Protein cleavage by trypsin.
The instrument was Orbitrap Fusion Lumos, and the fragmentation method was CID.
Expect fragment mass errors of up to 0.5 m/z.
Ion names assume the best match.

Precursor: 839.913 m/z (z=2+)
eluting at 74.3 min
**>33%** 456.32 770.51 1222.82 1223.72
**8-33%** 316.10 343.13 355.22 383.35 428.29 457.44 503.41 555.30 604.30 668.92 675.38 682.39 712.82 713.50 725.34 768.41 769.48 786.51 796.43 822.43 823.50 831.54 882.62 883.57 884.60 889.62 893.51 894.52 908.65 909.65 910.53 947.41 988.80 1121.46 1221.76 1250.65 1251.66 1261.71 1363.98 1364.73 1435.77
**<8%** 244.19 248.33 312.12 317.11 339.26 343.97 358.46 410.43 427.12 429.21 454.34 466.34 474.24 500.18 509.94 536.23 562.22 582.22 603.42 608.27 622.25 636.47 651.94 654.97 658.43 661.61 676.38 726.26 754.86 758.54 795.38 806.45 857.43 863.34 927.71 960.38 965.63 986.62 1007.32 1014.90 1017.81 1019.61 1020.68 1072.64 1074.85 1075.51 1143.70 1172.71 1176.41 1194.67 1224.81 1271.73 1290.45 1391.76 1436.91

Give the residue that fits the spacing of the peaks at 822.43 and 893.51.
Gap of 71.08 observed, consistent with residue mass 71.04 for alanine (A).

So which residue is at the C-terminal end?
Residue: lysine (K).

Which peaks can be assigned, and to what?
y2: 244.19
y4: 503.41
y5: 604.30
y6: 675.38
y7: 822.43
y8: 893.51
y10: 1121.46
y11: 1250.65
y12: 1363.98
y12++: 682.39
b2: 316.10
b6: 786.51
b7: 857.43
b9: 1075.51
b12: 1435.77
y3-NH3: 355.22
y6-NH3: 658.43
b6-H2O: 768.41
b8-H2O: 986.62
a6: 758.54
y6 M+1: 676.38
y7 M+1: 823.50
y8 M+1: 894.52
y11 M+1: 1251.66
b12 M+1: 1436.91

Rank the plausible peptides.
1) WELEDLAFATMQPK: confident, 99%